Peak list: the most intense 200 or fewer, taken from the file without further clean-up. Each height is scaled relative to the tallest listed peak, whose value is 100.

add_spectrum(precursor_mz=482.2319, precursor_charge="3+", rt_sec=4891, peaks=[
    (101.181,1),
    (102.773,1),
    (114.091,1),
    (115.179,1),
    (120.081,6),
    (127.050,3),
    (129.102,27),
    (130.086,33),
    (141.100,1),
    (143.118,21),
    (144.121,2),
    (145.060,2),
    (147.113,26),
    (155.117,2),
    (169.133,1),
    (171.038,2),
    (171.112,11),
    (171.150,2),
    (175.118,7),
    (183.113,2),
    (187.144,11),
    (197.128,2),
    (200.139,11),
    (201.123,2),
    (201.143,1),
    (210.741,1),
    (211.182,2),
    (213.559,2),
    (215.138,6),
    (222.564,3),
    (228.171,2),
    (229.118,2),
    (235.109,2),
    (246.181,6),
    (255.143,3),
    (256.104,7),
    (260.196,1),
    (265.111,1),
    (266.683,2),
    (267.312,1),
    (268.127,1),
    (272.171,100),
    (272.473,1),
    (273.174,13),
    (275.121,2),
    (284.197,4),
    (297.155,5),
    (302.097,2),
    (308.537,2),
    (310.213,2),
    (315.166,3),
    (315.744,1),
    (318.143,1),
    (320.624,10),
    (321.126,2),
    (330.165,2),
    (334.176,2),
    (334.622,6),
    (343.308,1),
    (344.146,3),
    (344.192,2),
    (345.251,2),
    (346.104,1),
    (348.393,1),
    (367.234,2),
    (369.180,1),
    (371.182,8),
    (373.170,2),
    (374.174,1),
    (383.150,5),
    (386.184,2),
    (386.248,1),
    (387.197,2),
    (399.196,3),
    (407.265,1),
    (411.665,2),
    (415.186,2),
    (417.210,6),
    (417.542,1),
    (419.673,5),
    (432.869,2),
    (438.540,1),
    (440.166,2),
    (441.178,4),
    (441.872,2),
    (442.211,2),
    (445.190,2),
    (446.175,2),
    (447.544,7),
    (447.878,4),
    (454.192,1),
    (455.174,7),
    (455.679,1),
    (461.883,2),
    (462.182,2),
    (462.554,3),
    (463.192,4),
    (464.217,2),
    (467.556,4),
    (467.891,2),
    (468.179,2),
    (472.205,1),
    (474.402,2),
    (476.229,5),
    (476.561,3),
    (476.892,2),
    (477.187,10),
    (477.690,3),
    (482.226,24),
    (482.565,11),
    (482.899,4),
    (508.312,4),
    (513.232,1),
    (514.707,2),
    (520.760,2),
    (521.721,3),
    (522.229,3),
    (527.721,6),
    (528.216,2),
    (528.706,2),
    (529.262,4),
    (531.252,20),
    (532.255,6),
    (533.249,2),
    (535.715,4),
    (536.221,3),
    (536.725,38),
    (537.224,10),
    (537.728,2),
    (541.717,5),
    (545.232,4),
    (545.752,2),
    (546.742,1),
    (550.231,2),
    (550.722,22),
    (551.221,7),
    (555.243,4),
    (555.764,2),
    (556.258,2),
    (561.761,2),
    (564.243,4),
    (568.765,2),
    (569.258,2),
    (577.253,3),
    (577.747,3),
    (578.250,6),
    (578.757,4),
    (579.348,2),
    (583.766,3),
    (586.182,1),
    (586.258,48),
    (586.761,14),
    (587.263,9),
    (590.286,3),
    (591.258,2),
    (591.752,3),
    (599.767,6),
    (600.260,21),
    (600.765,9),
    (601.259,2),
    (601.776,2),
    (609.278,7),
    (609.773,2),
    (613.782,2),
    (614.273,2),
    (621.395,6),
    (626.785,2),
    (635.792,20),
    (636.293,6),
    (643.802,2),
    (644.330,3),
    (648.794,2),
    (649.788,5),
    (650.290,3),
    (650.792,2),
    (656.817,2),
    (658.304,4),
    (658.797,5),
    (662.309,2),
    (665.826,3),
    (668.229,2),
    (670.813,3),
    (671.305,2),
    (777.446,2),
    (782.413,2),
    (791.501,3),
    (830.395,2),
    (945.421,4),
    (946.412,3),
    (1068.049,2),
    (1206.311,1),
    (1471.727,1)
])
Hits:
1. NLC(cam)LEPTSFVVK and a calcium ion in place of two protons (+37.947 Da), position not fixed by the fragments (low)
Measured neutral mass: 1443.674 Da
Assigned peaks: 147.113 [y1] | 246.181 [y2] | 345.251 [y3] | 579.348 [y5] | 777.446 [y7] | 529.262 [y9^2+] | 609.278 [y10^2+] | 665.826 [y11^2+] | 668.229 [b5] | 129.102 [y1-H2O] | 130.086 [y1-NH3] | 228.171 [y2-H2O] | 464.217 [y8-NH3^2+] | 520.760 [y9-NH3^2+] | 656.817 [y11-H2O^2+] | 200.139 [a2] | 476.229 [precursor-H2O^3+] | 120.081 [F immonium] | 201.143 [a2 isotope] | 476.561 [precursor-H2O^3+ isotope] | 476.892 [precursor-H2O^3+ 2nd isotope]

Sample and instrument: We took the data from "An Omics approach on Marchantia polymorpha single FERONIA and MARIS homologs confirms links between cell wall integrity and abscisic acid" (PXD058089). Sample from Marchantia polymorpha. Experimental condition: run type: fraction series; material: thallus with rhizoids; pooled conditions: Tak-1, Tak-2, Mpfer-1, Mpmri-1; extract: strong cation exchange fractionation; fraction: SCX fraction 6. The protein sample was treated with trypsin for digestion. The spectra come from Q Exactive Plus, and fragmentation was by HCD.